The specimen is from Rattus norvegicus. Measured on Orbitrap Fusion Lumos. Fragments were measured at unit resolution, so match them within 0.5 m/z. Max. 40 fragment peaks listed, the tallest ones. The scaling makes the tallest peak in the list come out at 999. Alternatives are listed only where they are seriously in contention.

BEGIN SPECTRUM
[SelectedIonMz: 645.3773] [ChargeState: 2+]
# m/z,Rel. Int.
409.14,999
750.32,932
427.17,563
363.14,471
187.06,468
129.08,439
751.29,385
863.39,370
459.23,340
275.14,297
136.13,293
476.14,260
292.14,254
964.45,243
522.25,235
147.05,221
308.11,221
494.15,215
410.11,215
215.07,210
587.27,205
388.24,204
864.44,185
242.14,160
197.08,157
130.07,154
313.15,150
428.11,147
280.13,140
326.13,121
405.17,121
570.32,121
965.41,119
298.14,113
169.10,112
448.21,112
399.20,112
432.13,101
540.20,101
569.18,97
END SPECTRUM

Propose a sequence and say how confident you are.
[Ammonia-loss]-QTLTIYQALKK
Posterior probability: 99%
Competing matches: nothing close

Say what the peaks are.
- 129.08: y_1-H2O
- 136.13: immonium Y
- 147.05: y_1
- 275.14: y_2
- 298.14: a_3
- 308.11: b_3-H2O
- 326.13: b_3
- 388.24: y_3
- 399.20: a_4
- 409.14: b_4-H2O
- 427.17: b_4
- 428.11: b_4 13C
- 432.13: y_7^2
- 459.23: y_4
- 522.25: b_5-H2O
- 540.20: b_5
- 570.32: y_5-NH3
- 587.27: y_5
- 750.32: y_6
- 751.29: y_6 13C
- 863.39: y_7
- 864.44: y_7 13C
- 964.45: y_8
- 965.41: y_8 13C

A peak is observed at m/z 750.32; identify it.
Peak at m/z 750.32, assigned y_6: the last 6 residues (YQALKK), charge 1+.